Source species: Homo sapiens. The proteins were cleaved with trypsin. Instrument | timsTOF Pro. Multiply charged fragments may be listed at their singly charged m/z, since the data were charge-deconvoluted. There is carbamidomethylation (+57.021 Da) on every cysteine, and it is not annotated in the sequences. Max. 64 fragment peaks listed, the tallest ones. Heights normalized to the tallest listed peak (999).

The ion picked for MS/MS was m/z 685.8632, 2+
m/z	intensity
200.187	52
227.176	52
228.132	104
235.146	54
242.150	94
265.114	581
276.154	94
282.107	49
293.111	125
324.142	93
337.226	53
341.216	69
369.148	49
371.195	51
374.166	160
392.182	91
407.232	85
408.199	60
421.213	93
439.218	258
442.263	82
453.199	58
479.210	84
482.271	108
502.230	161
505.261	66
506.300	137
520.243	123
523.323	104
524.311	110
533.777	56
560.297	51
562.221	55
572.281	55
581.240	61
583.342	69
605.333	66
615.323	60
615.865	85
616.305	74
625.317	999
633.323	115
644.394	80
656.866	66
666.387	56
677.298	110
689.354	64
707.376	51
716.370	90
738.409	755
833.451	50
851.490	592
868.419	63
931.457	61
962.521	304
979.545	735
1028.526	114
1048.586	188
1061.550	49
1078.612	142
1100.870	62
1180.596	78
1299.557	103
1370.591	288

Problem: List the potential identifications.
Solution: EYVQLISVYEK
Confidence in the match: 99%
Also possible: nothing close

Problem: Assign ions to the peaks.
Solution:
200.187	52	unassigned
227.176	52	internal LI
228.132	104	internal VQ
235.146	54	unassigned
242.150	94	internal QL
265.114	581	a2
276.154	94	y2
282.107	49	unassigned
293.111	125	b2
324.142	93	unassigned
337.226	53	unassigned
341.216	69	internal VQL
369.148	49	unassigned
371.195	51	unassigned
374.166	160	b3-H2O
392.182	91	b3
407.232	85	unassigned
408.199	60	unassigned
421.213	93	y3-H2O
439.218	258	y3
442.263	82	internal QLIS
453.199	58	unassigned
479.210	84	internal SVYE
482.271	108	unassigned
502.230	161	b4-H2O
505.261	66	unassigned
506.300	137	unassigned
520.243	123	b4
523.323	104	unassigned
524.311	110	unassigned
533.777	56	unassigned
560.297	51	unassigned
562.221	55	unassigned
572.281	55	unassigned
581.240	61	unassigned
583.342	69	unassigned
605.333	66	unassigned
615.323	60	b5-H2O
615.865	85	unassigned
616.305	74	b5-NH3
625.317	999	y5
633.323	115	b5
644.394	80	unassigned
656.866	66	unassigned
666.387	56	unassigned
677.298	110	unassigned
689.354	64	unassigned
707.376	51	unassigned
716.370	90	unassigned
738.409	755	y6
833.451	50	b7
851.490	592	y7
868.419	63	unassigned
931.457	61	unassigned
962.521	304	y8-NH3
979.545	735	y8
1028.526	114	unassigned
1048.586	188	unassigned
1061.550	49	unassigned
1078.612	142	y9
1100.870	62	unassigned
1180.596	78	unassigned
1299.557	103	unassigned
1370.591	288	unassigned

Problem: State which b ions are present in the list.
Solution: b2, b3, b4, b5 and b7.

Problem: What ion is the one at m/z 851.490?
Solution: The peak at m/z 851.490 is the ion y7, which here means the last 7 residues (LISVYEK), charge 1+.

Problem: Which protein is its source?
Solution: Olfactomedin-4 (OLFM4, Q6UX06), residues 122 to 132.